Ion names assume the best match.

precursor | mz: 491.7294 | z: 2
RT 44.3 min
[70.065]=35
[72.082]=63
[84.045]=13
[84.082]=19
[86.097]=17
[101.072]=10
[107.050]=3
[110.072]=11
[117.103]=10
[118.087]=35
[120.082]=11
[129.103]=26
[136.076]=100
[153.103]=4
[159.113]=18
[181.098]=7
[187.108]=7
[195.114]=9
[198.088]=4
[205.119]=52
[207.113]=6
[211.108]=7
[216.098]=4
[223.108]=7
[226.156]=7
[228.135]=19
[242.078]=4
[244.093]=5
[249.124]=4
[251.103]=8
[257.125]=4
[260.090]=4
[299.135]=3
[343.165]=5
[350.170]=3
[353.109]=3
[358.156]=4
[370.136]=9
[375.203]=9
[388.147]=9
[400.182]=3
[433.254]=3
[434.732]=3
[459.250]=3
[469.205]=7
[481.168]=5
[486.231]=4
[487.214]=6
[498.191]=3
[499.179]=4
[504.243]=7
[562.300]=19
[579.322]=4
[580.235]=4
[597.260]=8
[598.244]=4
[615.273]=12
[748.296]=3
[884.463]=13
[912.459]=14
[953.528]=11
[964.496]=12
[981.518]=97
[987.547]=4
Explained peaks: 118.087 [y1 +V]; 205.119 [y2 +S]; 228.135 [b2 +VQ]; 343.165 [b3 +D]; 400.182 [b4 +G]; 487.214 [b5 +S]; 615.273 [b6 +Q]; 187.108 [y2-H2O]; 350.170 [y3-H2O]; 211.108 [b2-NH3]; 469.205 [b5-H2O]; 597.260 [b6-H2O]; 598.244 [b6-NH3]; 242.078 [int(DGS-H2O)]; 260.090 [int(DGS)]; 388.147 [int(QDGS)]; 72.082 [Imm-V]; 84.045 [Imm-Q-NH3]; 101.072 [Imm-Q]; 136.076 [Imm-Y]
Match: VQDGSQYSV
Confidence in the match: near certain
Modified residues: none; Molecular formula: C41H63N11O17; Mass error: +4.0 ppm; Backbone bonds with an ion: 7 of 8; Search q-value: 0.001

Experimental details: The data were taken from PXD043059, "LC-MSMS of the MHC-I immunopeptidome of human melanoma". organism=Homo sapiens. Experimental condition: extract: MHC class I immunoprecipitated peptides. The samples were not digested with a protease. Instrument used: orbitrap.